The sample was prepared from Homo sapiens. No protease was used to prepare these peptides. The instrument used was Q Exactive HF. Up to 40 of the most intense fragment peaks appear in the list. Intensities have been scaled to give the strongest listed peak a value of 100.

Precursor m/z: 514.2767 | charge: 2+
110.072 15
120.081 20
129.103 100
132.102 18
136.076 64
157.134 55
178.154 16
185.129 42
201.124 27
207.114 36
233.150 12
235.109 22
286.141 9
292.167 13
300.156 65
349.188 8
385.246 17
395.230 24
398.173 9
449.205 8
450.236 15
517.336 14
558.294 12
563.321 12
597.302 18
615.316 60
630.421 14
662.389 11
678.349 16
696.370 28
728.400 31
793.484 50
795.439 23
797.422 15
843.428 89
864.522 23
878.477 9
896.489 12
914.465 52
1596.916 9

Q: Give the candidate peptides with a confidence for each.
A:
1. LADIGYKTF: very high, 99%

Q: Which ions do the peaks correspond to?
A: imm(F) (120.081); imm(Y) (136.076); a2 (157.134); b2 (185.129); DIG internal (286.141); YK internal (292.167); b3 (300.156); GYK internal (349.188); y3 (395.230); DIGY internal (449.205); GYKT internal (450.236); y4 (558.294); y5-H2O (597.302); y5 (615.316); y6 (728.400); y7 (843.428); y8 (914.465)

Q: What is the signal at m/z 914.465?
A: The signal at m/z 914.465 corresponds to y8, namely the last 8 residues (ADIGYKTF), charge 1+.

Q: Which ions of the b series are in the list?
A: b2 and b3.

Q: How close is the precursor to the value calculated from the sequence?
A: The mass error is +0.2 ppm, as the calculated m/z is 514.2766.

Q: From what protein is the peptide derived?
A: Cytochrome c oxidase assembly protein COX14 (COX14, Q96I36), residues 7 to 15.